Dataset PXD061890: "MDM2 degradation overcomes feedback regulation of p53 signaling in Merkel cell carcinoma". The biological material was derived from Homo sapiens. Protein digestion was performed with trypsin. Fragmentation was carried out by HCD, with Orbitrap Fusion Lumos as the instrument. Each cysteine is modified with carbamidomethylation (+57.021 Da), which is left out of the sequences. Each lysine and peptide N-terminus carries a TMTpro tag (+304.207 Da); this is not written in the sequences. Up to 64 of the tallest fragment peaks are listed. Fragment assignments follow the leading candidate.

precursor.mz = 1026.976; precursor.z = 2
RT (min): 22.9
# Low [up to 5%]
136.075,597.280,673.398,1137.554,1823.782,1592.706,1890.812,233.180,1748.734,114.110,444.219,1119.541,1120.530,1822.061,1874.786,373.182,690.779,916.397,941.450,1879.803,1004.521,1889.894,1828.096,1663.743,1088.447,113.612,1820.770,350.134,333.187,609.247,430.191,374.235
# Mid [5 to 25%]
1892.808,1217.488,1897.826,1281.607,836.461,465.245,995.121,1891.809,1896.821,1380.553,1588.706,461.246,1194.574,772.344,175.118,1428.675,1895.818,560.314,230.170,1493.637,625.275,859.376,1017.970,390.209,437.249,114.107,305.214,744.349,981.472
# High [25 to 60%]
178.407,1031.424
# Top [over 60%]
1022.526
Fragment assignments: 136.075 immonium Y; 175.118 y1; 305.214 intact tag; 333.187 y3; 350.134 int(GEY); 373.182 y4-NH3; 390.209 y4; 437.249 a1; 444.219 y5-NH3; 461.246 y5; 465.245 b1; 560.314 y6; 597.280 a2; 625.275 b2; 673.398 y7; 744.349 a3; 772.344 b3; 836.461 y8; 859.376 b4; 916.397 b5; 1004.521 y10-H2O; 1017.970 precursor-H2O(2+); 1022.526 y10; 1031.424 b6; 1088.447 b7; 1119.541 y11-H2O; 1120.530 y11-NH3; 1137.554 y11; 1194.574 y12; 1217.488 b8; 1281.607 y13; 1380.553 b9; 1428.675 y14; 1493.637 b10; 1588.706 y15; 1592.706 b11; 1663.743 b12
Matches: {"CCFSGDGEYIVAGSAR": 0.99}
Mods: only the fixed ones
Chemical formula: C80[13C]7H134N22[15N]2O29S2
Monoisotopic mass: 2051.9366 Da
Matched intensity: 65%
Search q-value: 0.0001
Precursor neutral mass: 2051.937 Da
Residues whose order the peaks leave open: S14-A15